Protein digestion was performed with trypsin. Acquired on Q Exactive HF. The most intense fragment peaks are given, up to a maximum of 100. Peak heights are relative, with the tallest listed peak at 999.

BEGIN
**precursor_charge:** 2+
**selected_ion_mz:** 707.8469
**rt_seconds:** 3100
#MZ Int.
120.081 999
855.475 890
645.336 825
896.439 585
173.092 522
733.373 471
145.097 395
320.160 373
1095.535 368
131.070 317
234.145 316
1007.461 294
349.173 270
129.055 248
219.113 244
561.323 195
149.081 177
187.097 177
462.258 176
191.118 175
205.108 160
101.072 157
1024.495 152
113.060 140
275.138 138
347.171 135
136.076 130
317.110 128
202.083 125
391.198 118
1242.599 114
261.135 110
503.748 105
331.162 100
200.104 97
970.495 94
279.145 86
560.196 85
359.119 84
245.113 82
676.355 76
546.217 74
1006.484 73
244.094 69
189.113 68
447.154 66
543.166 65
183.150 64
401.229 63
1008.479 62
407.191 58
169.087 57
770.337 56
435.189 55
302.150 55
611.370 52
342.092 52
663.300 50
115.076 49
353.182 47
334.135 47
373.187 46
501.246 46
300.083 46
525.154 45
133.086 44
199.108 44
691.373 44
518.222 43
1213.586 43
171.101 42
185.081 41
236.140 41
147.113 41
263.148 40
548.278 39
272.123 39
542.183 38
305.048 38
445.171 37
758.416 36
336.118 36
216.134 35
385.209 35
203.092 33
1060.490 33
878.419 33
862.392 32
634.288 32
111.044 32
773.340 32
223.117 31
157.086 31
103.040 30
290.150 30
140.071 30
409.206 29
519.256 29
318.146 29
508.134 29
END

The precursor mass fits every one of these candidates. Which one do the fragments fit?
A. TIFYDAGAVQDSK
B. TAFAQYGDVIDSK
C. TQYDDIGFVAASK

B, i.e. TAFAQYGDVIDSK. b and y ions matched in the spectrum: 3 for A, 16 for B and 2 for C.

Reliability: very strong, 99%
Peak assignments: 120.081 is immonium F | 896.439 is y8 | 173.092 is b2 | 733.373 is y7 | 145.097 is a2 | 320.160 is b3 | 1095.535 is y10 | 234.145 is y2 | 1007.461 is y9-NH3 | 349.173 is y3 | 219.113 is AF internal | 561.323 is y5 | 462.258 is y4 | 191.118 is AF-CO internal | 101.072 is immonium Q | 1024.495 is y9 | 347.171 is FAQ internal | 136.076 is immonium Y | 391.198 is b4 | 1242.599 is y11 | 503.748 is y9-H2O²⁺ | 331.162 is y3-H2O | 200.104 is AQ internal | 676.355 is y6 | 1006.484 is y9-H2O | 435.189 is YGDV internal | 302.150 is b3-H2O | 373.187 is b4-H2O | 501.246 is b5-H2O | 147.113 is y1 | 548.278 is y10²⁺ | 272.123 is GDV internal | 336.118 is YGD internal | 216.134 is y2-H2O | 385.209 is GDVI internal | 878.419 is y8-H2O | 290.150 is AFA internal | 519.256 is b5